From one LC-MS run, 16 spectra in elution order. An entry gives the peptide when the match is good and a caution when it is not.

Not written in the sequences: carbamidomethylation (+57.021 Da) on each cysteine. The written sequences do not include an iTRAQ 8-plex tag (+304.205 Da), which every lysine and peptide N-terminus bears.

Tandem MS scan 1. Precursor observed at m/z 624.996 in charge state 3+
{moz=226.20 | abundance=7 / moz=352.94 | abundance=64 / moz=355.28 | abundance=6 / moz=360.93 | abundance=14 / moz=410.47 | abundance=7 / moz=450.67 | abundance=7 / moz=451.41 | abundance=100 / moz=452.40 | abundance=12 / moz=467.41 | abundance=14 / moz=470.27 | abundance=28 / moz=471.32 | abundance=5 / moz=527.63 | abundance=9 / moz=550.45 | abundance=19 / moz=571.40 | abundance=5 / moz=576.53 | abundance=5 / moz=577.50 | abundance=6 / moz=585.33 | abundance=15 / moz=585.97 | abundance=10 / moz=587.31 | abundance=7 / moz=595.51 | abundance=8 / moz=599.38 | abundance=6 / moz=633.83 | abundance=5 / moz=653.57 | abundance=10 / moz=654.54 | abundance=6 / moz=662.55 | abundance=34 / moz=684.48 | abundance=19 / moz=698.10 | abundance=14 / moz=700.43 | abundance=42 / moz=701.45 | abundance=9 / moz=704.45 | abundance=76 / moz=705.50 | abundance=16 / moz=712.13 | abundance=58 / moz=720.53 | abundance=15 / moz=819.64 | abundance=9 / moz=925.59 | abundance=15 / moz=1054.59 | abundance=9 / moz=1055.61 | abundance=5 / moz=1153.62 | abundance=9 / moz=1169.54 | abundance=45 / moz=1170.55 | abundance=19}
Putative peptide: SYEP[+15.9949]QEDPGVK
Match confidence: 45%
Close rivals: nothing close
Peak identities: 451.41 = y1 | 226.20 = y1^2 | 550.45 = y2 | 704.45 = y4 | 352.94 = y4^2 | 819.64 = y5 | 410.47 = y5^2 | 595.51 = y8^2 | 684.48 = b3 | 925.59 = b5 | 1054.59 = b6 | 1169.54 = b7 | 585.33 = b7^2 | 633.83 = b8^2 | 662.55 = b9^2 | 712.13 = b10^2 | 576.53 = b7-H2O^2 | 653.57 = b9-H2O^2 | 452.40 = y1 isotope | 705.50 = y4 isotope | 1055.61 = b6 isotope | 1170.55 = b7 isotope

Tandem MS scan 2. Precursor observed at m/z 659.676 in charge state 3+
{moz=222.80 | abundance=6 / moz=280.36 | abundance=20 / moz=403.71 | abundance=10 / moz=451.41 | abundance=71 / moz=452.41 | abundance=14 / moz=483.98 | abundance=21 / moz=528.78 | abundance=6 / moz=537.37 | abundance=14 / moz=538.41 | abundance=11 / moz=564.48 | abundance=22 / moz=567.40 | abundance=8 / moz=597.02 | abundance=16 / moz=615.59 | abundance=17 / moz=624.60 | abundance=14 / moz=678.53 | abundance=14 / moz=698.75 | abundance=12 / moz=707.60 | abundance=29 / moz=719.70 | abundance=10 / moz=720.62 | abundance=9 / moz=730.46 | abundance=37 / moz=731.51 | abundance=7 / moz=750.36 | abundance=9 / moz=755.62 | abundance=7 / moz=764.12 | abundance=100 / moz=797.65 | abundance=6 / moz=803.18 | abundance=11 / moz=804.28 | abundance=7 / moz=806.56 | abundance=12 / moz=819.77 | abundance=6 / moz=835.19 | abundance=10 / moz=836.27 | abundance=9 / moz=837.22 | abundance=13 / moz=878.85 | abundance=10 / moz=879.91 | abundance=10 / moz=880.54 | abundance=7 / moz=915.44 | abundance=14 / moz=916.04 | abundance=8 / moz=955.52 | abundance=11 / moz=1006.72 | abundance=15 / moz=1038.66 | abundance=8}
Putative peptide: M[+15.9949]YDPQTDQNIK
Match confidence: 99%
Close rivals: nothing close
Matched intensity: 53% | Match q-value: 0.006 | Residues the ladder does not order: M1-D3, P4-Q5
Peak identities: 451.41 = y1 | 564.48 = y2 | 678.53 = y3 | 806.56 = y4 | 624.60 = y8^2 | 730.46 = b3 | 955.52 = b5 | 528.78 = b6^2 | 707.60 = b9^2 | 764.12 = b10^2 | 615.59 = y8-H2O^2 or b2 | 731.51 = b3 isotope

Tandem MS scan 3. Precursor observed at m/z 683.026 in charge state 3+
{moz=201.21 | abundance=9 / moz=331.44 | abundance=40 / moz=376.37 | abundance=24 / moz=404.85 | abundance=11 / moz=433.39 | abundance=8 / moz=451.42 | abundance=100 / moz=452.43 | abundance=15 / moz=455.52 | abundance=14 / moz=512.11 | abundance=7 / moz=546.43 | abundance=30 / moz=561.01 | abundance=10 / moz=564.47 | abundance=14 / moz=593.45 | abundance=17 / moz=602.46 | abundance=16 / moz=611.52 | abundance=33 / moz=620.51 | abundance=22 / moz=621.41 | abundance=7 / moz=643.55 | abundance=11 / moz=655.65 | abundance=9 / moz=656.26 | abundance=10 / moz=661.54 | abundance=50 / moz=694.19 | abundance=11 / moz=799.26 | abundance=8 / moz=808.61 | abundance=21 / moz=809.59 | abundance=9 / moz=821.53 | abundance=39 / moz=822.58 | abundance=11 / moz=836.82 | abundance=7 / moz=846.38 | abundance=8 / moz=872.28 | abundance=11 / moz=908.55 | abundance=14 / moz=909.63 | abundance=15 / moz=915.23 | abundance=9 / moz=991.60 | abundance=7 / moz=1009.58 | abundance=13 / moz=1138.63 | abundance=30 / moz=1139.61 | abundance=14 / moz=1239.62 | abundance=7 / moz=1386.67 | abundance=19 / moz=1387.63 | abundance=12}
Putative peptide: AGLN[+0.9840]CSTETM[+15.9949]PIK
Match confidence: 95%
Close rivals: nothing close
Matched intensity: 86% | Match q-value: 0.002 | Residues the ladder does not order: N4-C5
Peak identities: 451.42 = y1 | 564.47 = y2 | 661.54 = y3 | 808.61 = y4 | 404.85 = y4^2 | 909.63 = y5 | 455.52 = y5^2 | 836.82 = y12^2 | 376.37 = b1 | 433.39 = b2 | 546.43 = b3 | 821.53 = b5 | 908.55 = b6 | 1009.58 = b7 | 1138.63 = b8 | 1239.62 = b9 | 620.51 = b9^2 | 1386.67 = b10 | 991.60 = b7-H2O | 561.01 = b8-H2O^2 | 611.52 = b9-H2O^2 | 331.44 = y3^2 or b4^2 | 643.55 = y3-H2O or b4-H2O | 694.19 = y9^2 or b10^2 | 799.26 = b12^2 or y11-H2O^2 | 452.43 = y1 isotope | 809.59 = y4 isotope | 822.58 = b5 isotope | 1139.61 = b8 isotope | 1387.63 = b10 isotope

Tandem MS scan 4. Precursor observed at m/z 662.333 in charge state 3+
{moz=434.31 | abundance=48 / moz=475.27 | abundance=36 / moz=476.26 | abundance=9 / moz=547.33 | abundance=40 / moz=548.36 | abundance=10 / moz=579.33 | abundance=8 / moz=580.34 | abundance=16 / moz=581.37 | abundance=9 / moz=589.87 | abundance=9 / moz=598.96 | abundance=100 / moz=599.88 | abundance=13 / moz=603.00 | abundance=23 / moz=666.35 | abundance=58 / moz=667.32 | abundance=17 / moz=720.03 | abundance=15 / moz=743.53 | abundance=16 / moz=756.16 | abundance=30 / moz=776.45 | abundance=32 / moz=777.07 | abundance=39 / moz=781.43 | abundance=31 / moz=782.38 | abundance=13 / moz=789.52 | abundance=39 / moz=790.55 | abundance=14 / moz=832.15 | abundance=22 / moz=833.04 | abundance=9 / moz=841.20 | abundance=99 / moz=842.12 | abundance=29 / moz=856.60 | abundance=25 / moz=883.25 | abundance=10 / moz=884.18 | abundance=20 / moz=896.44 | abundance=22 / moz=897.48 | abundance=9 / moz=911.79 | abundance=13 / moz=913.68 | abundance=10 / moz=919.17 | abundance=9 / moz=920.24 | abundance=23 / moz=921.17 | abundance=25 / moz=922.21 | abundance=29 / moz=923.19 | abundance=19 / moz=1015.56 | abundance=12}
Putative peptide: ELIEGSRDDSSW[+31.9898]VR
Match confidence: 85%
Close rivals: nothing close
Matched intensity: 54% | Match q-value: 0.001 | Residues the ladder does not order: I3-E4, G5-R7, S11-W12, V13-R14
Peak identities: 579.33 = y4 | 666.35 = y5 | 781.43 = y6 | 896.44 = y7 | 598.96 = y10^2 | 720.03 = y12^2 | 776.45 = y13^2 | 434.31 = b1 | 547.33 = b2 | 789.52 = b4 | 603.00 = b8^2 | 856.60 = b12^2 | 475.27 = y3-NH3 | 476.26 = y3-NH3 isotope | 548.36 = b2 isotope | 667.32 = y5 isotope | 782.38 = y6 isotope | 790.55 = b4 isotope | 897.48 = y7 isotope

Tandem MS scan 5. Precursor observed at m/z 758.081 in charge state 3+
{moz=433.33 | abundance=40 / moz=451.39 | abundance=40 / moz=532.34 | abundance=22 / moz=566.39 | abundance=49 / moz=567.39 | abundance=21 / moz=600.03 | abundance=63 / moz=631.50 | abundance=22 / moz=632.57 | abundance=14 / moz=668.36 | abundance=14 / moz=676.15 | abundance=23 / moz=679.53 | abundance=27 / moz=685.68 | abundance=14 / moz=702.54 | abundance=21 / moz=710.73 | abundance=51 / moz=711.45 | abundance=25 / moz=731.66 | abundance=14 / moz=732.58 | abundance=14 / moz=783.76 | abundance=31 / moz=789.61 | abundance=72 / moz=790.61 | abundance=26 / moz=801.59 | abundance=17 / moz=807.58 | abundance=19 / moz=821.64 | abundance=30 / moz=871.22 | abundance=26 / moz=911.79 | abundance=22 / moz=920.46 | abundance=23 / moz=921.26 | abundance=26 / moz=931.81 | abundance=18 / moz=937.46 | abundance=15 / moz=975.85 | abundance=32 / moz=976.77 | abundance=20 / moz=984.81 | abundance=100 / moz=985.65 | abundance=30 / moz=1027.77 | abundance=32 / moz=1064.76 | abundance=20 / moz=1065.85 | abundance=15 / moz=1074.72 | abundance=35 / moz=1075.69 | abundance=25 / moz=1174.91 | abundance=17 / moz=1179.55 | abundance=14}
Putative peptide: no peptide assigned

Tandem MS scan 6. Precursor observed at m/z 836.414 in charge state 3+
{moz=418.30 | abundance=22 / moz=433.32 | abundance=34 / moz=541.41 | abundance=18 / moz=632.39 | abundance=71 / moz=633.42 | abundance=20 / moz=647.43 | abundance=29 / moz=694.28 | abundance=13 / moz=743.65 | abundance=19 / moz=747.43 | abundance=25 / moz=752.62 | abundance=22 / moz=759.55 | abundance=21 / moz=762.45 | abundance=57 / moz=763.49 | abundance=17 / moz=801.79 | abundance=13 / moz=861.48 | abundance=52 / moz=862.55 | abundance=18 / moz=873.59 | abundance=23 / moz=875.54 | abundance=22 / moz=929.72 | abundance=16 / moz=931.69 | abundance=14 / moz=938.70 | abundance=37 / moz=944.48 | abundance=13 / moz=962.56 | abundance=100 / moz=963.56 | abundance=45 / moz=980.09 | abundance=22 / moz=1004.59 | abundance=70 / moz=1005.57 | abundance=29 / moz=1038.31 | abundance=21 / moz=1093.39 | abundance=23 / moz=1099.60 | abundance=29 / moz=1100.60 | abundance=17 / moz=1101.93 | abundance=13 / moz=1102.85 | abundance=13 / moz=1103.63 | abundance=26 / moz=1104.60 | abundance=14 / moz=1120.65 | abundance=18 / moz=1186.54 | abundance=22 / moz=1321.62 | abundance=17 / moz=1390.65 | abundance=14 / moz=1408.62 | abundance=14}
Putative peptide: QVDDLEVW[+31.9898]SHTNDTIGSVR
Match confidence: 90%
Close rivals: nothing close
Matched intensity: 85% | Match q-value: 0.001 | Residues the ladder does not order: V2-D3, T14-I15, G16-R19
Peak identities: 418.30 = y4 | 632.39 = y6 | 747.43 = y7 | 861.48 = y8 | 962.56 = y9 | 1099.60 = y10 | 1186.54 = y11 | 752.62 = y13^2 | 873.59 = y15^2 | 1038.31 = y18^2 | 433.32 = b1 | 647.43 = b3 | 762.45 = b4 | 875.54 = b5 | 1004.59 = b6 | 1103.63 = b7 | 1321.62 = b8 | 1408.62 = b9 | 938.70 = b13^2 | 944.48 = y9-H2O | 541.41 = y10-H2O^2 | 743.65 = y13-H2O^2 | 929.72 = b13-H2O^2 | 633.42 = y6 isotope | 763.49 = b4 isotope | 862.55 = y8 isotope | 963.56 = y9 isotope | 1005.57 = b6 isotope | 1100.60 = y10 isotope | 1104.60 = b7 isotope

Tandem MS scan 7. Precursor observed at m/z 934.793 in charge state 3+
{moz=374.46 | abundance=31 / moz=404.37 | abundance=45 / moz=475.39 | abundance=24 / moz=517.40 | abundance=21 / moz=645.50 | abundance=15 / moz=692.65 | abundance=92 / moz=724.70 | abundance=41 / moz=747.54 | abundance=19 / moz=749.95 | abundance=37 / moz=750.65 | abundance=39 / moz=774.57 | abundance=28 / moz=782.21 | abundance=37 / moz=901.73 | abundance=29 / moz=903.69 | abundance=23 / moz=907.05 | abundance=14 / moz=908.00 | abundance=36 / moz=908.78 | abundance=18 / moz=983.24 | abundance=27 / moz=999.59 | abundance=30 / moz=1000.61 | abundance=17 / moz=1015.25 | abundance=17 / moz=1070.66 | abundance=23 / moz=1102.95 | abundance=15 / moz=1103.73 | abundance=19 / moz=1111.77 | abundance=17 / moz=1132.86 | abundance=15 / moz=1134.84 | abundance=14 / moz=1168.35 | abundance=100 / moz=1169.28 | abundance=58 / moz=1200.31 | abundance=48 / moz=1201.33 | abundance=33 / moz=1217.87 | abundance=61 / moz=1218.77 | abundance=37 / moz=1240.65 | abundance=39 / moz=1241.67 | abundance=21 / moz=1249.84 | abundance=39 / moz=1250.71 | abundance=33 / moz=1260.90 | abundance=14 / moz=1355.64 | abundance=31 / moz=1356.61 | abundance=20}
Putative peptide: VLQEYTSDDM[+15.9949]NVAPGDRVW[+31.9898]VR
Match confidence: 20%
Close rivals: VLQEYTSDDMNVAP[+15.9949]GDRVW[+31.9898]VR (15%)
Peak identities, assuming the first: 747.54 = y5 | 374.46 = y5^2 | 724.70 = y12^2 | 782.21 = y13^2 | 1015.25 = y17^2 | 1200.31 = y20^2 | 404.37 = b1 | 517.40 = b2 | 645.50 = b3 | 774.57 = b4 | 1240.65 = b8 | 1355.64 = b9 | 475.39 = y3-NH3 | 1070.66 = y9-NH3 or y18-H2O^2 | 1241.67 = b8 isotope | 1356.61 = b9 isotope

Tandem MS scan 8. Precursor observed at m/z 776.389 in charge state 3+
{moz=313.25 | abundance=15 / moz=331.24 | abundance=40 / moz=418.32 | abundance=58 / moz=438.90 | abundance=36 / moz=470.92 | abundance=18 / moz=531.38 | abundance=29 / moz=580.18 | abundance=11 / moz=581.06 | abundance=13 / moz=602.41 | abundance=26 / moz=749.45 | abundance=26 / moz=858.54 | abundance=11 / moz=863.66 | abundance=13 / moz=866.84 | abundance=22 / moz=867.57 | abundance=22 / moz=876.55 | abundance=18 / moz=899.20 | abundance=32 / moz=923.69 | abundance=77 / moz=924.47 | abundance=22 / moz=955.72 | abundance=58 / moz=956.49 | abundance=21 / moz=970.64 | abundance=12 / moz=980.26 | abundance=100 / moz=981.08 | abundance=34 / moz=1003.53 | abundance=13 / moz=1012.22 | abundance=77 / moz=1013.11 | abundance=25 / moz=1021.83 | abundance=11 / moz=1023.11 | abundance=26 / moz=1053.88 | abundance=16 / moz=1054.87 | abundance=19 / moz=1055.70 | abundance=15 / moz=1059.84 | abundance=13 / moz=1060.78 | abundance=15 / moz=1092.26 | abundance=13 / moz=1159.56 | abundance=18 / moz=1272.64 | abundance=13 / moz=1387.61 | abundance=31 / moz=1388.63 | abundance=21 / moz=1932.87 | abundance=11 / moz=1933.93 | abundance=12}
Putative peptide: LLACD[-18.0106]GNEIDTM[+15.9949]FVDRR
Match confidence: 25%
Close rivals: LLACDGNE[-18.0106]IDTM[+15.9949]FVDRR (15%)
Peak identities, assuming the first: 331.24 = y2 | 470.92 = y7^2 | 863.66 = y14^2 | 899.20 = y15^2 | 955.72 = y16^2 | 418.32 = b1 | 531.38 = b2 | 602.41 = b3 | 1159.56 = b8 | 580.18 = b8^2 | 1272.64 = b9 | 1387.61 = b10 | 313.25 = y2-H2O | 1388.63 = b10 isotope

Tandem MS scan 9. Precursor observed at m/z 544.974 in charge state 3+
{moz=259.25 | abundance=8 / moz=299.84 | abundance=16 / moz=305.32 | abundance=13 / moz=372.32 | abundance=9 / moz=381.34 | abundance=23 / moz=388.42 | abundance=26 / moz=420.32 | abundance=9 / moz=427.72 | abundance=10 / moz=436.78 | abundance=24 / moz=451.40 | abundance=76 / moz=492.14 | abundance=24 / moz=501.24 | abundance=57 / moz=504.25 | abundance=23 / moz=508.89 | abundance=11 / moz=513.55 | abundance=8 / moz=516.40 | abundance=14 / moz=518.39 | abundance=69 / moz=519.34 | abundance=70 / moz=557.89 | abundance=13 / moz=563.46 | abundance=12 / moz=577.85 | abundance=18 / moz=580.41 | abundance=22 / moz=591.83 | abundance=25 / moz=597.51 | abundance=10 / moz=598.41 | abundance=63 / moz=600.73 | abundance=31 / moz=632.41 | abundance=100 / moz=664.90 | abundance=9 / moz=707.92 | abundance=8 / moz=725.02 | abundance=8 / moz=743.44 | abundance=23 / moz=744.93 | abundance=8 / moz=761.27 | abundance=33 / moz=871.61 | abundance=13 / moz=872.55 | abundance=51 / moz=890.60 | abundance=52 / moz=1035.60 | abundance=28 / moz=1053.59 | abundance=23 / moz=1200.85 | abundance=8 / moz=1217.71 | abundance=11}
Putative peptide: DVIE[-18.0106]EYFK
Match confidence: 90%
Close rivals: nothing close
Matched intensity: 70% | Residues the ladder does not order: none
Peak identities: 451.40 = y1 | 598.41 = y2 | 299.84 = y2^2 | 381.34 = y3^2 | 890.60 = y4 | 501.24 = y5^2 | 557.89 = y6^2 | 420.32 = b1 | 519.34 = b2 | 632.41 = b3 | 743.44 = b4 | 372.32 = b4^2 | 872.55 = b5 | 1035.60 = b6 | 518.39 = b6^2 | 591.83 = b7^2 | 580.41 = y2-H2O | 427.72 = b5-H2O^2 | 436.78 = b5^2 or y4-H2O^2

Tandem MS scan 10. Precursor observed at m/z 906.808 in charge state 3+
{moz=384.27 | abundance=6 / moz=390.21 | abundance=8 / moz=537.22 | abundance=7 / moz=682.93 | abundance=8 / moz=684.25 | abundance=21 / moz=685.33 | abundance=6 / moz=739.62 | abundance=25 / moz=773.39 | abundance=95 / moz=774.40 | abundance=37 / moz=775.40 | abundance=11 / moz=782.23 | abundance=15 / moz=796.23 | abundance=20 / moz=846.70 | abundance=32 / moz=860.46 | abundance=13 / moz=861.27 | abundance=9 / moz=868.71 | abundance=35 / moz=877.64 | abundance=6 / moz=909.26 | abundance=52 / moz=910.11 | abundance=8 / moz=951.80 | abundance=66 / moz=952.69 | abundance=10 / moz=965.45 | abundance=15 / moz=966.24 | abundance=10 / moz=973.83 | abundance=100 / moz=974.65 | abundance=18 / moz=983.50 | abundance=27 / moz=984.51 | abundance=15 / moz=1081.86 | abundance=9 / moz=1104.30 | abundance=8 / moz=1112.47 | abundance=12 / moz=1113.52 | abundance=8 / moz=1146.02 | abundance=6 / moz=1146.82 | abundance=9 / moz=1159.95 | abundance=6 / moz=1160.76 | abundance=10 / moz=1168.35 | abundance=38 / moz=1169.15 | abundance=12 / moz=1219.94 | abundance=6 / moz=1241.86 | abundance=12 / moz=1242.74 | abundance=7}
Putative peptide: no peptide assigned

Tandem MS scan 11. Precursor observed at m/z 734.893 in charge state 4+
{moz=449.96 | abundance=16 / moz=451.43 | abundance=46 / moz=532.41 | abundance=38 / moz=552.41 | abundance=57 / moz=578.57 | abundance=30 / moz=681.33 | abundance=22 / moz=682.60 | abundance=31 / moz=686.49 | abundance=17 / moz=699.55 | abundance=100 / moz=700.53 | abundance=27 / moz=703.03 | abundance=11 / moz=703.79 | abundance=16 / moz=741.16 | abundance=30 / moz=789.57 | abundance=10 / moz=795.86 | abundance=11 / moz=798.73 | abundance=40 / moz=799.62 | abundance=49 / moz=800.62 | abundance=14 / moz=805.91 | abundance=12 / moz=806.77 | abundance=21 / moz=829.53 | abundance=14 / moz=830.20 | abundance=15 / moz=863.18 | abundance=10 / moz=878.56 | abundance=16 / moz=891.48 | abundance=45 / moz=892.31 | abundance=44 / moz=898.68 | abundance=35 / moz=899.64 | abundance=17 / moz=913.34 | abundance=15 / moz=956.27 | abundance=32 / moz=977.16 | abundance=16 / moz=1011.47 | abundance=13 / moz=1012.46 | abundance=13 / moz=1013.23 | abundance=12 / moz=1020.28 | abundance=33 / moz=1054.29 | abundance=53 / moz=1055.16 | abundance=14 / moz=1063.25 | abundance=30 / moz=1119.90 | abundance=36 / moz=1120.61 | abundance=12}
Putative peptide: NLPGLVQEGEPFSEEATLFTK with a sodium ion in place of a proton (+21.982 Da) (unlocalised)
Match confidence: 90%
Close rivals: nothing close
Peak identities: 451.43 = y1 | 552.41 = y2 | 699.55 = y3 | 798.73 = y11^2 | 863.18 = y12^2 | 891.48 = y13^2 | 956.27 = y14^2 | 1020.28 = y15^2 | 532.41 = b2 | 686.49 = b4 | 799.62 = b5 | 898.68 = b6 | 578.57 = b8^2 | 977.16 = b15^2 | 1063.25 = b17^2 | 1119.90 = b18^2 | 741.16 = y10-H2O^2 | 789.57 = y11-H2O^2 | 1054.29 = b17-H2O^2 | 700.53 = y3 isotope | 800.62 = b5 isotope | 899.64 = b6 isotope

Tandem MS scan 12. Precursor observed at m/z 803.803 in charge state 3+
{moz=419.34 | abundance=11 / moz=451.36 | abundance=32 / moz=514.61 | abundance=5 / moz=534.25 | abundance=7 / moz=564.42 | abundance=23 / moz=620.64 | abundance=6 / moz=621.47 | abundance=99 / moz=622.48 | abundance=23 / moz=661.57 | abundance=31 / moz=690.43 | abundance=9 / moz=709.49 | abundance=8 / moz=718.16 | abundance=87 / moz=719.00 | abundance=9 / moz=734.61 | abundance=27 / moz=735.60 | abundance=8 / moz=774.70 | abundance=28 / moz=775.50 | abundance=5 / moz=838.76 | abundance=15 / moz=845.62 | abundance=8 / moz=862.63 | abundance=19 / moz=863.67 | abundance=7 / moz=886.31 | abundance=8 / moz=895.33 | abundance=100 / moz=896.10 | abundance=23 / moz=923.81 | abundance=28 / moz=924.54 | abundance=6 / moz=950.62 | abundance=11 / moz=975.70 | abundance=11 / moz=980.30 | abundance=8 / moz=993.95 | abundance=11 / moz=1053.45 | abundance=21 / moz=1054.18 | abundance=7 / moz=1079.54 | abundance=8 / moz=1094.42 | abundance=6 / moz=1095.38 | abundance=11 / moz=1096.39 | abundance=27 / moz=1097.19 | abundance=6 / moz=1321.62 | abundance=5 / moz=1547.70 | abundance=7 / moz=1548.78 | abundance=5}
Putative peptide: NN[+0.9840]GVLFENQLLQIGLK
Match confidence: 90%
Close rivals: N[+0.9840]NGVLFENQLLQIGLK (5%)
Matched intensity: 79% | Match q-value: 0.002 | Residues the ladder does not order: G3-V4, L5-F6, N8-Q9
Peak identities, assuming the first: 451.36 = y1 | 564.42 = y2 | 621.47 = y3 | 734.61 = y4 | 862.63 = y5 | 975.70 = y6 | 419.34 = b1 | 534.25 = b2 | 690.43 = b4 | 950.62 = b6 | 1079.54 = b7 | 1321.62 = b9 | 661.57 = b9^2 | 718.16 = b10^2 | 774.70 = b11^2 | 838.76 = b12^2 | 895.33 = b13^2 | 923.81 = b14^2 | 980.30 = b15^2 | 845.62 = y5-NH3 | 886.31 = b13-H2O^2 | 622.48 = y3 isotope | 735.60 = y4 isotope | 863.67 = y5 isotope

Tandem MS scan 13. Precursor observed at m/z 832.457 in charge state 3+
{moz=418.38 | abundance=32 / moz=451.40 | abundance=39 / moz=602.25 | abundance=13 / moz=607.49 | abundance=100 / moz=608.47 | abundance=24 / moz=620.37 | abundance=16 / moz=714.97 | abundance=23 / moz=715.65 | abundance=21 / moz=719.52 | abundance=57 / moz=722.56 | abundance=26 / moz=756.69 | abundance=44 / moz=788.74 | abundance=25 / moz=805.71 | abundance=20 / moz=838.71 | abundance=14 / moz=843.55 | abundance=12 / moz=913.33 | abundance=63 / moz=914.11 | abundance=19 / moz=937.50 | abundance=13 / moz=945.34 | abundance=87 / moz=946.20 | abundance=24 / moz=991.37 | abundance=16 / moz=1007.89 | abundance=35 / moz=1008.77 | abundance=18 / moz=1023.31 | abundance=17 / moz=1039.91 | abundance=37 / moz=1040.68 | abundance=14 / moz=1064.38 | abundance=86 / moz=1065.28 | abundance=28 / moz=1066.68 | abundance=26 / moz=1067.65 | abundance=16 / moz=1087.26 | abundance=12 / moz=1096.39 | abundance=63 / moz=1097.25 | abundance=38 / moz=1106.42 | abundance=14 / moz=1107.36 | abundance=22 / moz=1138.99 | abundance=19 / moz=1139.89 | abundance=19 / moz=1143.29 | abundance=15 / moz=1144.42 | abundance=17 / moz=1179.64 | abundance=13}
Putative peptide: LGFSEVELVQM[+15.9949]VVDGVK, carrying a sodium ion in place of a proton (+21.982 Da) at an undetermined site
Match confidence: 90%
Close rivals: nothing close
Peak identities: 451.40 = y1 | 607.49 = y3 | 843.55 = y5 | 715.65 = y10^2 | 1039.91 = y16^2 | 418.38 = b1 | 838.71 = b5 | 1066.68 = b7 | 1179.64 = b8 | 945.34 = b14^2 | 1023.31 = b16^2 | 937.50 = b6 or y14^2 | 608.47 = y3 isotope | 1067.65 = b7 isotope

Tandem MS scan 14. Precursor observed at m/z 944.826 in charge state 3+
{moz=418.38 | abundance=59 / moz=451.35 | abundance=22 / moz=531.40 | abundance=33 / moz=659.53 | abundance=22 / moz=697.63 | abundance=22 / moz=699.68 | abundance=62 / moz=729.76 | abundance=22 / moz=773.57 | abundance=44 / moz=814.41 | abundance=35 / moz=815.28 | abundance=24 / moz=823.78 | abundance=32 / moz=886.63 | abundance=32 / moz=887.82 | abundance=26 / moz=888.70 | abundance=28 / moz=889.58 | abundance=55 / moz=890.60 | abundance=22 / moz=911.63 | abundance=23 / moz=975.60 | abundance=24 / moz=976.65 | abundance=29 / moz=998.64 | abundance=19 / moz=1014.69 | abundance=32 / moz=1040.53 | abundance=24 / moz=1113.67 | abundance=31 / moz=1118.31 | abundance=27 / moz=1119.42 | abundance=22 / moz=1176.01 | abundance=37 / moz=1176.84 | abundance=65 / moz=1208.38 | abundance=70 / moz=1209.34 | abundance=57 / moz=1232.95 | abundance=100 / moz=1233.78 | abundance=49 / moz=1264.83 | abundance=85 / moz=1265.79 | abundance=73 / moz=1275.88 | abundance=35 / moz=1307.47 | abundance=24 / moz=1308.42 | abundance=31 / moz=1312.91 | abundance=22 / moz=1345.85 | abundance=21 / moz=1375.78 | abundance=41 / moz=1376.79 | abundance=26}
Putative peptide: unassigned

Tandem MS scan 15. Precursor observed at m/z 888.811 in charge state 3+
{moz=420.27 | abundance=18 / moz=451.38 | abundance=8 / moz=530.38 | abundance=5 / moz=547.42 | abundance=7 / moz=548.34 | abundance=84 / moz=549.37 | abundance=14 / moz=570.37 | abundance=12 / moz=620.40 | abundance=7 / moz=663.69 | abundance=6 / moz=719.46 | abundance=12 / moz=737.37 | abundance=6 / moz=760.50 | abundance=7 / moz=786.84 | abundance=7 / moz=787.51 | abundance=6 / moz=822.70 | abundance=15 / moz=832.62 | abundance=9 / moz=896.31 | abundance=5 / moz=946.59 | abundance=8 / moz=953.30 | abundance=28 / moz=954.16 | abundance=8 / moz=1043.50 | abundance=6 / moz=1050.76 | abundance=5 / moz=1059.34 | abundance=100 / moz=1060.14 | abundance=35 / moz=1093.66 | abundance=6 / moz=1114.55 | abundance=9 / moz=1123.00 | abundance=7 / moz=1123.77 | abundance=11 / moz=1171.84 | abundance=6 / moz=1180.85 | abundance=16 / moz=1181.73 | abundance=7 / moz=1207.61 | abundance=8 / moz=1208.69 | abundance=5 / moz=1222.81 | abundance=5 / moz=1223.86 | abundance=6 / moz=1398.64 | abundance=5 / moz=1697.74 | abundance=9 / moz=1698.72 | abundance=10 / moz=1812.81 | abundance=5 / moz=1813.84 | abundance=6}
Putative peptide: unknown

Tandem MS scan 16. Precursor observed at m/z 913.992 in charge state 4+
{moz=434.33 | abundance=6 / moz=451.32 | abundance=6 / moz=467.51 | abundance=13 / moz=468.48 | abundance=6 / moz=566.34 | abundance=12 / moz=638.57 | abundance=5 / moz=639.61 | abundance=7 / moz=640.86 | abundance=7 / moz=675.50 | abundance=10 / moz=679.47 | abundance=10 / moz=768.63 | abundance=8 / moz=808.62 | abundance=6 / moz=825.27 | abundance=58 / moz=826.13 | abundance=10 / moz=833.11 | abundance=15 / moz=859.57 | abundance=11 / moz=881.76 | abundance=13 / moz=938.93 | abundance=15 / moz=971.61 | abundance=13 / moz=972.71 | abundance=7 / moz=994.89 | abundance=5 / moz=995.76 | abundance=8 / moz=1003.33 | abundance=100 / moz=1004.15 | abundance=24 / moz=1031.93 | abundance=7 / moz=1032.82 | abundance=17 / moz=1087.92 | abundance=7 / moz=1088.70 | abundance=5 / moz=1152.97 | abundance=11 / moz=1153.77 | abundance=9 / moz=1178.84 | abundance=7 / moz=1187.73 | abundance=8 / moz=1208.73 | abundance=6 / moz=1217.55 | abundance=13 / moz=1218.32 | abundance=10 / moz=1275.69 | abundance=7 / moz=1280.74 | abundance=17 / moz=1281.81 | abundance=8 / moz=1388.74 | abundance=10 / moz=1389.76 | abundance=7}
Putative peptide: YDFFQTMSVIGGLLLVVALGPGGVSMDEK selected as M+1
Match confidence: 60%
Close rivals: nothing close
Peak identities: 451.32 = y1 | 1280.74 = y10 | 640.86 = y10^2 | 1388.74 = y25^2 | 938.93 = b14^2 | 995.76 = b15^2 | 434.33 = y1-NH3 | 859.57 = b4-H2O | 1281.81 = y10 isotope

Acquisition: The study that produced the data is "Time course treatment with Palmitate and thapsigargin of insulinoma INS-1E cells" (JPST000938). Taxonomy: Rattus rattus. Conditions of this sample: material: INS-1E insulinoma cells; strain: INS-1E. Peptides were produced with trypsin as the protease. Data were collected with CID fragmentation on LTQ Orbitrap Velos. MS2 resolution: low (0.5 m/z tolerance).